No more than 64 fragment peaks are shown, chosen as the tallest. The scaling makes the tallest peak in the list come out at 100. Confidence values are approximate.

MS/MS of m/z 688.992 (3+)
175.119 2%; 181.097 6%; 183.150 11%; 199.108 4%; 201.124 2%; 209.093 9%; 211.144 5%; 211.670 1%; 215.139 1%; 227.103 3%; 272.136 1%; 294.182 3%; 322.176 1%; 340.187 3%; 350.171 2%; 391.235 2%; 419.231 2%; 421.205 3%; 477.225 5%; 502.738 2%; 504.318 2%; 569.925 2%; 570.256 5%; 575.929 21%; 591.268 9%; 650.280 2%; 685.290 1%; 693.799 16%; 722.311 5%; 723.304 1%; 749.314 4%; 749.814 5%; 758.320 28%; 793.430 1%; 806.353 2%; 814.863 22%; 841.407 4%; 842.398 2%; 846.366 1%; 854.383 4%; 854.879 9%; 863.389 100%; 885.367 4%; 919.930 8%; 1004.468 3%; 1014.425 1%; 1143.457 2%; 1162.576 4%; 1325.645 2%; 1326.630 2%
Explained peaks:
y1: 175.119
y4: 477.225
y5: 591.268
y6: 722.311
y7: 885.367
y9: 1143.457
y10++: 650.280
y11++: 693.799
y12++: 758.320
y13++: 814.863
y14++: 863.389
y14+++: 575.929
y15++: 919.930
b2: 227.103
b3: 340.187
y2-NH3: 272.136
y11-NH3++: 685.290
y12-H2O++: 749.314
y12-NH3++: 749.814
y13-NH3++: 806.353
y14-H2O++: 854.383
y14-NH3++: 854.879
b2-H2O: 209.093
b3-H2O: 322.176
b4-H2O: 419.231
b10-H2O: 1162.576
b11-H2O: 1325.645
b11-NH3: 1326.630
a2: 199.108
internal PI-CO: 183.150
internal PI: 211.144
Best candidate: EPIPLESREEYMNGMNR (0.99)
Chemical formula: C86H137N25O30S2; Intensity explained: 88%; Bond coverage: 12 of 16; Protein match: Alpha-S1-casein (CSN1S1, P47710); Position in protein: 35-51; Organism: Homo sapiens; Stretches of unproven order: E1-P2, G14-N16

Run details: Sample source (organism): Homo sapiens. Conditions of this sample: material: breast milk. These are HCD spectra.